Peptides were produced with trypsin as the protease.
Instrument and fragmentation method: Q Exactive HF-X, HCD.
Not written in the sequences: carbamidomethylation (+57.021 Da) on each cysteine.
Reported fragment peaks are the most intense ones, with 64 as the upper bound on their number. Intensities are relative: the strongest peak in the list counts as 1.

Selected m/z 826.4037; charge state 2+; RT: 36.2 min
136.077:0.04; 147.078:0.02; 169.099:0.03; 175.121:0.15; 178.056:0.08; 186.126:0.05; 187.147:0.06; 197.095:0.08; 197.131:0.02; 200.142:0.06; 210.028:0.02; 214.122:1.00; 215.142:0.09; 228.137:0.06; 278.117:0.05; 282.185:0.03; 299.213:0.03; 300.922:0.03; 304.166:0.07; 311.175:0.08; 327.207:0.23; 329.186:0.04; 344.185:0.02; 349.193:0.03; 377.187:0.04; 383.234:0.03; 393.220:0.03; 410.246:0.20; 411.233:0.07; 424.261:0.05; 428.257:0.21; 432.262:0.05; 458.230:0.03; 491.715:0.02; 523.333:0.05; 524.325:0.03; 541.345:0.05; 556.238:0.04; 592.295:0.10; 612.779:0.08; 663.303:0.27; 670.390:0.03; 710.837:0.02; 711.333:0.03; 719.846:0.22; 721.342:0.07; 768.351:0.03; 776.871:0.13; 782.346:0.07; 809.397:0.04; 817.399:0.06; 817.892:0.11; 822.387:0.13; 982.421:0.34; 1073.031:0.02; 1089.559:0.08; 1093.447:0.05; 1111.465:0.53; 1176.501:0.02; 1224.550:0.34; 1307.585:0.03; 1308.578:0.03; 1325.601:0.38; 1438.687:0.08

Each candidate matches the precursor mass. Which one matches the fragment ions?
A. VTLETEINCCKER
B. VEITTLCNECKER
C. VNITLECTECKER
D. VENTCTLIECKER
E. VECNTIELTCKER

C, VNITLECTECKER. b and y ions with a match: 5 for A, 7 for B, 22 for C, 6 for D and 5 for E.

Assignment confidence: very strong
Identified fragments:
175.12: y1
186.13: a2
187.15: internal-IT-CO
197.10: b2-NH3
197.13: internal-IT-H2O
200.14: internal-NI-CO
214.12: b2
215.14: internal-IT
228.14: internal-NI
299.21: a3
304.17: y2
311.18: internal-NIT-H2O
327.21: b3
329.19: internal-NIT
344.19: internal-TLE
410.25: b4-H2O
411.23: b4-NH3
428.26: b4
432.26: y3
491.72: y7 2+
523.33: b5-H2O
541.35: b5
556.24: y8 2+
592.30: y4
612.78: y9 2+
663.30: y10 2+
670.39: b6
710.84: y11-H2O 2+
711.33: y11-NH3 2+
719.85: y11 2+
721.34: y5
768.35: y12-NH3 2+
776.87: y12 2+
817.40: precursor-H2O 2+
817.89: precursor-NH3 2+
822.39: y6
982.42: y7
1093.45: y8-H2O
1111.47: y8
1224.55: y9
1307.59: y10-H2O
1308.58: y10-NH3
1325.60: y10
1438.69: y11